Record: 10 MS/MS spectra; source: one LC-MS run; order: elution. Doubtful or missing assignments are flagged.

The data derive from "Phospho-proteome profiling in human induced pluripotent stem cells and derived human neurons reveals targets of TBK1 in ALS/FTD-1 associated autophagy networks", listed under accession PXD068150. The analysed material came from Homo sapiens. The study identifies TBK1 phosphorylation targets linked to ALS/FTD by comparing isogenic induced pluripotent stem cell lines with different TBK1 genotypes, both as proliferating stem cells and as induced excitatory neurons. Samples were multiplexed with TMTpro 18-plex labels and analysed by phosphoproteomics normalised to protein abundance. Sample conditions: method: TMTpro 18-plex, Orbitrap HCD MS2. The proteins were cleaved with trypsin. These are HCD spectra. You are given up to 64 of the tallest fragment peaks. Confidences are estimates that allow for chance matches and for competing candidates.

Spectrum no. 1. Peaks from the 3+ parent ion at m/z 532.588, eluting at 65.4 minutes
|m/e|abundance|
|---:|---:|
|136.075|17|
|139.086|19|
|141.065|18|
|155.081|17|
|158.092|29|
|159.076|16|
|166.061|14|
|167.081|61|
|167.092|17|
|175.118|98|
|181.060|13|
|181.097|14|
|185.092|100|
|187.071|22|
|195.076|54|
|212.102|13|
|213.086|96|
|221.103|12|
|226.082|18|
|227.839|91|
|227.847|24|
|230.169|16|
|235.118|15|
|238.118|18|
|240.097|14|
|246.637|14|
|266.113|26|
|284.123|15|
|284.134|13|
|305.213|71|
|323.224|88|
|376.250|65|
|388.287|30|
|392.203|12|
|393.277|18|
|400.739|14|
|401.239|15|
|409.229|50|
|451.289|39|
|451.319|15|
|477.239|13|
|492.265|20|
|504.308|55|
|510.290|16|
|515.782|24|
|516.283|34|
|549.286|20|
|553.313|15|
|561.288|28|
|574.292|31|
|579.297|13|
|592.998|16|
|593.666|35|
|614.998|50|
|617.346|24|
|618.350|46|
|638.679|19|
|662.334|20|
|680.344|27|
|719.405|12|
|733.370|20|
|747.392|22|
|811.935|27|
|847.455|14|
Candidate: [TMTpro]-AQNEATST[Phospho]PHR
Confidence: 0.95
Competing matches: none found
Modified residues: a TMTpro tag on the N-terminus and phosphorylation on T8; Calculated mass: 1594.7425 Da; Bonds covered: 6 of 10; Protein: Origin recognition complex subunit 1 (ORC1, Q13415)
Matched peaks:
mz,ion
158.092,y1-NH3
175.118,y1
246.637,y4-H3PO4++
305.213,whole tag
376.250,b1
392.203,y3-NH3
409.229,y3
492.265,y4-H3PO4
504.308,b2
579.297,y5-H3PO4
618.350,b3
662.334,b10-H3PO4++
680.344,y6-H3PO4
747.392,b4

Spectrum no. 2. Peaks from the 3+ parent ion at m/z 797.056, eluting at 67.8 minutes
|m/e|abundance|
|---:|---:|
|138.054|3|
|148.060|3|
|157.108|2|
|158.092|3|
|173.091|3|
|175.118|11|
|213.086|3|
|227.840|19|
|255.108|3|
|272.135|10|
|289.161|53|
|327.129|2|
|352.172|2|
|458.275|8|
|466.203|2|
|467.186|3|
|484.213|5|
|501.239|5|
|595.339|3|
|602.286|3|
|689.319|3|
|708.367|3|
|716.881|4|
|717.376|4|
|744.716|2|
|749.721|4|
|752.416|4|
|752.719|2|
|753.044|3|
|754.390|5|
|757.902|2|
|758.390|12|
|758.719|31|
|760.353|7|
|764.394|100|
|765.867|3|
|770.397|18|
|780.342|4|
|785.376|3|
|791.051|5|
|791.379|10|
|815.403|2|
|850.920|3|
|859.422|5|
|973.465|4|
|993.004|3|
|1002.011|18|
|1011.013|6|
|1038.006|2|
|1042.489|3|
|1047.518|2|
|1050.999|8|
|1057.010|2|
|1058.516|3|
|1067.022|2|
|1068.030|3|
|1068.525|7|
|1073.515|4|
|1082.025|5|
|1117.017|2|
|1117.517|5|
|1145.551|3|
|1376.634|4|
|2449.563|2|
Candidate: [TMTpro]-TRRQS[Phospho]SGSATNVASTPDNR
Confidence: 0.65
Competing matches: [TMTpro]-T[Phospho]RRQSSGSATNVASTPDNR (0.35)
Protein: CLIP-associating protein 1 (CLASP1, Q7Z460)
Matched peaks for the first candidate:
mz,ion
157.108,y1-H2O
158.092,y1-NH3
173.091,int(AT)
175.118,y1
213.086,int(PD)
272.135,y2-NH3
289.161,y2
327.129,int(PDN)
458.275,b5-H3PO4++
484.213,y4-NH3
501.239,y4
602.286,y5
689.319,y6
716.881,b11-H3PO4++
717.376,b11-H3PO4++ isotope
760.353,y7
764.394,prec-H3PO4+++
765.867,b11++
791.051,prec-H2O+++
791.379,prec-NH3+++
815.403,b12++
850.920,b13++
859.422,y8
973.465,y9
1002.011,b17-H3PO4++
1042.489,b17-NH3++
1050.999,b17++
1145.551,y11
1376.634,y14

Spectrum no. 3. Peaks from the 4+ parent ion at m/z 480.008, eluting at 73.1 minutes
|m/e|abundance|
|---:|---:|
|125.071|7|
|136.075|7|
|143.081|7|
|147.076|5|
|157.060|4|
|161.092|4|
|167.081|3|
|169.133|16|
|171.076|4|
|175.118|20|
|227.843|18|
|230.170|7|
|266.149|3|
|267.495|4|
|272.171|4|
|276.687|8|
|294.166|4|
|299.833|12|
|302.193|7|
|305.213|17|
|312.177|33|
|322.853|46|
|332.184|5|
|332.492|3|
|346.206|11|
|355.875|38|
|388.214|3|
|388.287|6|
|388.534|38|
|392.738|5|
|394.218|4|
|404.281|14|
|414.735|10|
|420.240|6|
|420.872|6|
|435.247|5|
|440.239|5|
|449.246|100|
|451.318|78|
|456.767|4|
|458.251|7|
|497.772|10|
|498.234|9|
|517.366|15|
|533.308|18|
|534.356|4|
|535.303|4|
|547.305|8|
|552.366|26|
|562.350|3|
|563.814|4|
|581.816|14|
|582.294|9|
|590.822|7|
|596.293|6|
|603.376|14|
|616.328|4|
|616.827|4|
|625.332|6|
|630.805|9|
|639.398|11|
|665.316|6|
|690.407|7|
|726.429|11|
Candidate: [TMTpro]-TERHS[Phospho]PVSSTK[TMTpro]
Confidence: 0.99
Competing matches: none found
Modified residues: a TMTpro tag on the N-terminus, phosphorylation on S5 and a TMTpro tag on K11; Calculated mass: 1916.0014 Da; Bonds covered: 8 of 10; Protein: Ankyrin-2 (ANK2, Q01484)
Matched peaks:
mz,ion
276.687,y2++
305.213,whole tag
332.492,b5+++
346.206,b3++
414.735,b4++
449.246,b5-H3PO4++
451.318,y1
497.772,b6-H3PO4++
498.234,b5++
534.356,y2-H2O
535.303,b2
547.305,b7-H3PO4++
552.366,y2
590.822,b8-H3PO4++
596.293,b7++
630.805,b8-H2O++
639.398,y3
726.429,y4

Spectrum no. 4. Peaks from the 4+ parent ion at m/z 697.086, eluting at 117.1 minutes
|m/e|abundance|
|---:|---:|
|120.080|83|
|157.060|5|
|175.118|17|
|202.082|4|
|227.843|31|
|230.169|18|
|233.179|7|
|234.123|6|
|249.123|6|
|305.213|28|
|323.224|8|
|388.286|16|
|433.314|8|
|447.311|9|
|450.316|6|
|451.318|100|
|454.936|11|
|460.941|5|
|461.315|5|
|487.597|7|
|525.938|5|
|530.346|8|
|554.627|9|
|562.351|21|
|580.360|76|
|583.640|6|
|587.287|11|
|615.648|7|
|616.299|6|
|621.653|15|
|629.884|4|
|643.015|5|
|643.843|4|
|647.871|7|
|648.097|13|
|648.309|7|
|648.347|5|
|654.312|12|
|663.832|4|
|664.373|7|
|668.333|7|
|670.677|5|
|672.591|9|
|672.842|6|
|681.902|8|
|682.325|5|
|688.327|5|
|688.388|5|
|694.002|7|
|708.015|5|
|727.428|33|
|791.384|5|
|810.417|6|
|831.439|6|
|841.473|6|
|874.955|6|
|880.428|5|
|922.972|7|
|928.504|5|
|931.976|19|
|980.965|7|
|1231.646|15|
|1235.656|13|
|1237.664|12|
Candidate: [TMTpro]-RK[TMTpro]PS[Phospho]TS[Phospho]DDSDSNFEK[TMTpro]
Confidence: 0.40
Competing matches: [TMTpro]-RK[TMTpro]PS[Phospho]TSDDS[Phospho]DSNFEK[TMTpro] (0.30); [TMTpro]-RK[TMTpro]PS[Phospho]T[Phospho]SDDSDSNFEK[TMTpro] (0.15)
Protein: DNA topoisomerase 2-alpha (TOP2A, P11388)
Matched peaks for the first candidate:
mz,ion
120.080,Imm-F
202.082,int(SN)
305.213,whole tag
447.311,b2++
451.318,y1
461.315,b1
530.346,b4-H3PO4++
562.351,y2-H2O
580.360,y2
664.373,b6-H3PO4++
672.591,prec-H3PO4++++
672.842,prec-H3PO4++++ isotope
727.428,y3
841.473,y4
880.428,b10-H3PO4++
928.504,y5
980.965,b12-H3PO4++

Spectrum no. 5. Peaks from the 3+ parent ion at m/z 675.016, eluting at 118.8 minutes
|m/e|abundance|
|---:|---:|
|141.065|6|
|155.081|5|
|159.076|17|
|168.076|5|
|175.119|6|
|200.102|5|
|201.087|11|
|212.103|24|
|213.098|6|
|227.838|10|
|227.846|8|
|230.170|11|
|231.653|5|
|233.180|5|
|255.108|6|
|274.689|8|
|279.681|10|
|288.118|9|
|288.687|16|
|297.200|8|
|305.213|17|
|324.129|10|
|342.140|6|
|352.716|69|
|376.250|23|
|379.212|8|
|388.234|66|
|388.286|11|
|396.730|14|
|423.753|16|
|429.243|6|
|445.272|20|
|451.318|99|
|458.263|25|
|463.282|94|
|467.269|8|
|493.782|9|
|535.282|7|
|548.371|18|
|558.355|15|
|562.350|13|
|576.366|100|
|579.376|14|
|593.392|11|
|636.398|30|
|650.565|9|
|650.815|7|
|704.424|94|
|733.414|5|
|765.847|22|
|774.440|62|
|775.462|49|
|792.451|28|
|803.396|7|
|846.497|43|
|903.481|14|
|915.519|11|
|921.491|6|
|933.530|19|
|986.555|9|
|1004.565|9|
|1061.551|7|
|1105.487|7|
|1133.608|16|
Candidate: [TMTpro]-ASIQAASAESS[Phospho]GQK[TMTpro]
Confidence: 0.95
Competing matches: none found
Modified residues: a TMTpro tag on the N-terminus, phosphorylation on S11 and a TMTpro tag on K14; Calculated mass: 2022.0280 Da; Bonds covered: 13 of 13; Protein: Deoxynucleotidyltransferase terminal-interacting protein 2 (DNTTIP2, Q5QJE6)
Matched peaks:
mz,ion
141.065,int(AS-H2O)
159.076,int(AS)
200.102,int(QA)
201.087,int(AE)
288.118,int(SAE)
305.213,whole tag
376.250,b1
396.730,y5-H3PO4++
445.272,b2-H2O
451.318,y1
463.282,b2
548.371,a3
558.355,b3-H2O
562.350,y2-NH3
576.366,b3
579.376,y2
636.398,y3
704.424,b4
775.462,b5
792.451,y5-H3PO4
803.396,y4
846.497,b6
915.519,b7-H2O
921.491,y6-H3PO4
933.530,b7
986.555,b8-H2O
1004.565,b8
1133.608,b9

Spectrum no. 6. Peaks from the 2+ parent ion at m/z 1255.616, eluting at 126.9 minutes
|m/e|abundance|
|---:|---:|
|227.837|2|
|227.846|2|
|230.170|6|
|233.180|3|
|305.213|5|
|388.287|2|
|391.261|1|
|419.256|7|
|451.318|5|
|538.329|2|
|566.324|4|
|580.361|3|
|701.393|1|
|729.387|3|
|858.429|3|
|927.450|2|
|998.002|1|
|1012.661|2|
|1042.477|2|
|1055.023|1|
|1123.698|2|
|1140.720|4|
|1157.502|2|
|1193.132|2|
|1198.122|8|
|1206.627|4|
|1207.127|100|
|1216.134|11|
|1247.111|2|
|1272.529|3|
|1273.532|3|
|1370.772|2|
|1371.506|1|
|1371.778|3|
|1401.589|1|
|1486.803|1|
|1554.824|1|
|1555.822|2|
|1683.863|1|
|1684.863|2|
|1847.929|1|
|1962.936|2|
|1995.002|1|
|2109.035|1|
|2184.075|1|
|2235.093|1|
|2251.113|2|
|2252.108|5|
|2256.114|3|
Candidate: [TMTpro]-NFYES[Phospho]DDDQK[TMTpro]EK[TMTpro]
Confidence: 0.99
Competing matches: none found
Modified residues: a TMTpro tag on the N-terminus, phosphorylation on S5, a TMTpro tag on K10 and a TMTpro tag on K12; Calculated mass: 2509.2196 Da; Bonds covered: 9 of 11; Protein: AP-3 complex subunit beta-1 (AP3B1, O00203)
Matched peaks:
mz,ion
305.213,whole tag
391.261,a1
419.256,b1
451.318,y1
538.329,a2
566.324,b2
580.361,y2
701.393,a3
729.387,b3
858.429,b4
927.450,b5-H3PO4
1012.661,y3
1042.477,b6-H3PO4
1123.698,y4-NH3
1140.720,y4
1157.502,b7-H3PO4
1206.627,prec-H3PO4++
1247.111,prec-NH3++
1272.529,b8-H3PO4
1273.532,b8-H3PO4 isotope
1370.772,y6
1371.778,y6 isotope
1554.824,y8-H3PO4
1555.822,y8-H3PO4 isotope
1683.863,y9-H3PO4
1684.863,y9-H3PO4 isotope

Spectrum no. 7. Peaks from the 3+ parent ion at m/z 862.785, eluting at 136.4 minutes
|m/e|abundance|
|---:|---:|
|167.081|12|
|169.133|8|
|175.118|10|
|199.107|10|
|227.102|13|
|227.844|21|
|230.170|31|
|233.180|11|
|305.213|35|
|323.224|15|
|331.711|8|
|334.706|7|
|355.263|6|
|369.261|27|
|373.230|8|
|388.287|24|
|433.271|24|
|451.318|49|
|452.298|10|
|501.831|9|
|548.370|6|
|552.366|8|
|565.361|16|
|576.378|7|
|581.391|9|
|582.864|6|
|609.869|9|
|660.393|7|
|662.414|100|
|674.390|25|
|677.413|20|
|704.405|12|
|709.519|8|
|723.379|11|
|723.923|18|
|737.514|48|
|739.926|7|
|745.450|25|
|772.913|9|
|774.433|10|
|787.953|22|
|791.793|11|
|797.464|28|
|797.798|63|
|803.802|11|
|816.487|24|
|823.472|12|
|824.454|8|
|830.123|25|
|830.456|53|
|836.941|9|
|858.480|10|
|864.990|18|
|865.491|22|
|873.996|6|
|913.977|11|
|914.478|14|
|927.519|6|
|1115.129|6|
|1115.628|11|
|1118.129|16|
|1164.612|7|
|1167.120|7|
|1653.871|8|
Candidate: [TMTpro]-K[TMTpro]PS[Phospho]VSEEVQAT[Phospho]PNK[TMTpro]
Confidence: 0.98
Competing matches: none found
Modified residues: a TMTpro tag on the N-terminus, a TMTpro tag on K1, phosphorylation on S3, phosphorylation on T11 and a TMTpro tag on K14; Calculated mass: 2585.3325 Da; Bonds covered: 7 of 13; Protein: G patch domain-containing protein 8 (GPATCH8, Q9UKJ3)
Matched peaks:
mz,ion
305.213,whole tag
331.711,y3++
369.261,b1++
373.230,y4-H3PO4++
451.318,y1
452.298,b3-H3PO4++
501.831,b4-H3PO4++
565.361,y2
609.869,b6-H3PO4++
662.414,y3
674.390,b7-H3PO4++
709.519,a1
723.379,b7++
723.923,b8-H3PO4++
737.514,b1
745.450,y4-H3PO4
772.913,b8++
787.953,b9-H3PO4++
816.487,y5-H3PO4
823.472,b10-H3PO4++
830.123,prec-H3PO4+++
830.456,prec-H3PO4+++ isotope
836.941,b9++
913.977,b11-H3PO4++
914.478,b11-H3PO4++ isotope

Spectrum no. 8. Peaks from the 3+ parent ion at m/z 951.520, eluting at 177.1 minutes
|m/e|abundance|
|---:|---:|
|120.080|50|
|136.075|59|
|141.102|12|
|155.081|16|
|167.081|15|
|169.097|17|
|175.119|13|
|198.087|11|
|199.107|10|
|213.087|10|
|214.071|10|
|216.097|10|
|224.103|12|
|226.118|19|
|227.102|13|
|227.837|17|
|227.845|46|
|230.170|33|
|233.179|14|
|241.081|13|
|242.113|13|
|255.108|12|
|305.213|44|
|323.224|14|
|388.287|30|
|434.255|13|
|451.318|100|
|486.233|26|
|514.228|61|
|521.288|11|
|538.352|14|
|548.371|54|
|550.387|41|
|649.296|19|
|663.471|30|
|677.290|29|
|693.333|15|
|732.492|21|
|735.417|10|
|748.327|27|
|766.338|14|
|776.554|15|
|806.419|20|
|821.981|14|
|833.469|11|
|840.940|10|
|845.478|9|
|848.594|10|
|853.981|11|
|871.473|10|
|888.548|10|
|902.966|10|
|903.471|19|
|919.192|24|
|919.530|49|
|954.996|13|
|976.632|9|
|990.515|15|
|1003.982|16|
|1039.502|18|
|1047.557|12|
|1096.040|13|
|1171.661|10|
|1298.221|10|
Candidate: [TMTpro]-ESS[Phospho]K[TMTpro]VDANEEVEALIVK[TMTpro]
Confidence: 0.95
Competing matches: none found
Modified residues: a TMTpro tag on the N-terminus, phosphorylation on S3, a TMTpro tag on K4 and a TMTpro tag on K17; Calculated mass: 2851.5402 Da; Bonds covered: 8 of 16; Protein: Multidrug resistance-associated protein 1 (ABCC1, P33527)
Matched peaks:
mz,ion
305.213,whole tag
434.255,b1
451.318,y1
521.288,b2
538.352,y7++
550.387,y2
663.471,y3
776.554,y4
976.632,y6

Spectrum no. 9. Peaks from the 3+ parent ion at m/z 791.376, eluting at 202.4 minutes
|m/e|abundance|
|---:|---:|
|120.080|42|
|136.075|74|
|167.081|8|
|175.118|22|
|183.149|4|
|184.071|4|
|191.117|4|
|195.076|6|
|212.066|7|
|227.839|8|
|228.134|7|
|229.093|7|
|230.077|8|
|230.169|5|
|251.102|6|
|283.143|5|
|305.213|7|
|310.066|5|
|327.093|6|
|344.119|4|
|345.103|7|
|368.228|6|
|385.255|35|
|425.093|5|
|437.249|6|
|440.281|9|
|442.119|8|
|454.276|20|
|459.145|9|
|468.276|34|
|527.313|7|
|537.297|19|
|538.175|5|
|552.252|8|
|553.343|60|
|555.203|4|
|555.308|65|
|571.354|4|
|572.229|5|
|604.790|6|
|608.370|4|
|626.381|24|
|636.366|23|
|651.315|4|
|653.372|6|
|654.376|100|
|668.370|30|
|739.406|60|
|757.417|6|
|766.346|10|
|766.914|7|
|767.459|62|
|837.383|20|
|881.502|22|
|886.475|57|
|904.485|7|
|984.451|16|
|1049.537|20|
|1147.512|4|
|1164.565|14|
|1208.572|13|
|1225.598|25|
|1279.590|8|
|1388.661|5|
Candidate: [TMTpro]-YSVLNNDDYFADVS[Phospho]PLR
Confidence: 0.99
Competing matches: none found
Modified residues: a TMTpro tag on the N-terminus and phosphorylation on S14; Calculated mass: 2371.1058 Da; Bonds covered: 13 of 16; Protein: Lysine-rich nucleolar protein 1 (KNOP1, Q1ED39)
Matched peaks:
mz,ion
120.080,Imm-F
136.075,Imm-Y
175.118,y1
228.134,int(LN)
229.093,int(NN)
230.077,int(ND)
305.213,whole tag
344.119,int(NND)
345.103,int(NDD)
368.228,y3-NH3
385.255,y3
440.281,a1
454.276,y4-H3PO4
459.145,int(NNDD)
468.276,b1
527.313,a2
537.297,b2-H2O
552.252,y4
553.343,y5-H3PO4
555.308,b2
626.381,a3
636.366,b3-H2O
651.315,y5
654.376,b3
668.370,y6-H3PO4
739.406,y7-H3PO4
766.346,y6
767.459,b4
837.383,y7
881.502,b5
886.475,y8-H3PO4
984.451,y8
1049.537,y9-H3PO4
1147.512,y9
1164.565,y10-H3PO4
1208.572,b8-NH3
1225.598,b8
1279.590,y11-H3PO4
1388.661,b9

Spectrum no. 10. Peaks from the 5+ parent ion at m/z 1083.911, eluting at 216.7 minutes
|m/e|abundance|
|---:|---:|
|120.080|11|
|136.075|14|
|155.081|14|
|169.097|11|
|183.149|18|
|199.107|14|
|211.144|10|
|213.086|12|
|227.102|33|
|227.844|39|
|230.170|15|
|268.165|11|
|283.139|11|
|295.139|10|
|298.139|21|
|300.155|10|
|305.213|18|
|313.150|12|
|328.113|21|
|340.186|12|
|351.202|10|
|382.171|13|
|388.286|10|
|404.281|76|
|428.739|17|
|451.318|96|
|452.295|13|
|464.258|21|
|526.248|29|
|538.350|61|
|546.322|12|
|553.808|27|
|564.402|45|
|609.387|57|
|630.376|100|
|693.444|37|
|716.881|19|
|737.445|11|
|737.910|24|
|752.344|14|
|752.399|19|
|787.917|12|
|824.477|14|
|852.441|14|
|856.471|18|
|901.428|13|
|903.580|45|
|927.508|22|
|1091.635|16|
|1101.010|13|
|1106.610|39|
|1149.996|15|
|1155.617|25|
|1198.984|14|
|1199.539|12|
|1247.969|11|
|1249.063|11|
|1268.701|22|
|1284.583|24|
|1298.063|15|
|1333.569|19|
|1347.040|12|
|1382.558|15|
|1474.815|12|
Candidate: [TMTpro]-VPEPEALDLPDDLNLDS[Phospho]EDK[TMTpro]NGGEDTDNEEGEEENPLEIK[TMTpro]
Confidence: 0.60
Competing matches: [TMTpro]-VPEPEALDLPDDLNLDSEDK[TMTpro]NGGEDT[Phospho]DNEEGEEENPLEIK[TMTpro] (0.30)
Protein: Midasin (MDN1, Q9NU22)
Matched peaks for the first candidate:
mz,ion
298.139,int(PEA)
300.155,int(ALD)
305.213,whole tag
328.113,int(PDD)
340.186,int(PLE)
404.281,b1
451.318,y1
452.295,y5++
526.248,int(PEALD)
564.402,y2
630.376,b3
693.444,y3
856.471,b5
903.580,y5
927.508,b6
1155.617,b8
1268.701,b9